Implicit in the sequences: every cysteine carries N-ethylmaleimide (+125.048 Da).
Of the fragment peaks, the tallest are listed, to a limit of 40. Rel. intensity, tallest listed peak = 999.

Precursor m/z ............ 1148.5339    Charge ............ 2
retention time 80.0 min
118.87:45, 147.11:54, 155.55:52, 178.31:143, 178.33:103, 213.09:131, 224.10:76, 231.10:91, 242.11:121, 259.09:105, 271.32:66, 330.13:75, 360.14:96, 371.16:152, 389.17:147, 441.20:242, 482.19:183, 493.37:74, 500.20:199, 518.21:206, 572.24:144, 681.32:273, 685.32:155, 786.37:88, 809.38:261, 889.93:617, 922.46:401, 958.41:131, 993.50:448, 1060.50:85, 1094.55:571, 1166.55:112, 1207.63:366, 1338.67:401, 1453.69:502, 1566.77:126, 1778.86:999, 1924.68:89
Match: ASTEEPDLDMLTALQNQEYK (confident, 99%)
Mods: none
Chemical formula: C97H154N24O38S
Precursor error: -1.9 ppm
Bond coverage: 12 of 19
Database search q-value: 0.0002
Measured neutral mass: 2295.053 Da
Order not shown by the fragments: A1-E4, P6-D7, N16-Y19
Annotated peaks: {"y1": 147.11, "internal-PD": 213.09, "internal-TE": 231.10, "b3-H2O": 242.11, "internal-EE": 259.09, "internal-TEE": 360.14, "b4-H2O": 371.16, "b4": 389.17, "internal-PDLD": 441.20, "b5-H2O": 500.20, "b5": 518.21, "y5": 681.32, "y6": 809.38, "y15^2+": 889.93, "y7": 922.46, "y8": 993.50, "y18-H2O^2+": 1060.50, "y9": 1094.55, "y10": 1207.63, "y11": 1338.67, "y12": 1453.69, "y13": 1566.77, "y15": 1778.86}

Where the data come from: The study covers Yarrowia lipolytica and Rhodotorula toruloides. Experimental condition: strain: IFO0880; material: cells; method: label-free data-dependent acquisition, Orbitrap Fusion Lumos. The protease used was trypsin. Fragmentation: HCD.